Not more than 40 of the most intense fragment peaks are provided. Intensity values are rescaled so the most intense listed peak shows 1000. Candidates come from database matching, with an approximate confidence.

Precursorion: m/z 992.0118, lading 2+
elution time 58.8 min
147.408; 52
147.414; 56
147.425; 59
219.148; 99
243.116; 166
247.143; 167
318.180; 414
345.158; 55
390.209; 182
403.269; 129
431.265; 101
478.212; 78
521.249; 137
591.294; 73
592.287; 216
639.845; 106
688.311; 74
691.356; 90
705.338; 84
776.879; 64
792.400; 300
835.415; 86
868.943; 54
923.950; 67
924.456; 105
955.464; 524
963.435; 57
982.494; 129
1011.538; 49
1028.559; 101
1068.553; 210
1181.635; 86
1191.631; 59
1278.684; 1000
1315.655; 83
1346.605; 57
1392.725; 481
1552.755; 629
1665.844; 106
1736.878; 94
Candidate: FVAIC[+57.0215]NPLLYTVAMSQR (high, 99%)
Modifications: carbamidomethylation on C5; Chemical formula: C89H143N23O24S2; Calculated monoisotopic mass: 1982.0118 Da; Error: -1.4 ppm; Share of listed intensity explained: 85%; Bond coverage: 13 of 16; Precursor neutral mass: 1982.009 Da; Order not fixed by the main ion series: F1-V2, S15-R17
Ion assignments: 390.21: y3 +SQR, 521.25: y4 +M, 592.29: y5 +A, 691.36: y6 +V, 792.40: y7 +T, 955.46: y8 +Y, 1068.55: y9 +L, 1181.64: y10 +L, 1278.68: y11 +P, 639.85: y11^2, 1392.73: y12 +N, 1552.76: y13 +C[+57.0215], 776.88: y13^2, 1665.84: y14 +I, 1736.88: y15 +A, 868.94: y15^2, 247.14: b2 +FV, 318.18: b3 +A, 431.27: b4 +I, 591.29: b5 +C[+57.0215], 705.34: b6 +N, 1028.56: b9 +PLL, 1191.63: b10 +Y, 688.31: b6-NH3, 1011.54: b9-NH3, 219.15: a2, 403.27: a4, 345.16: internal AIC[+57.0215]

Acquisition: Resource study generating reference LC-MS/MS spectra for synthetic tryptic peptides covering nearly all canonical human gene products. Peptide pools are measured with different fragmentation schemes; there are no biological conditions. These are HCD spectra. The peptides are synthetic standards.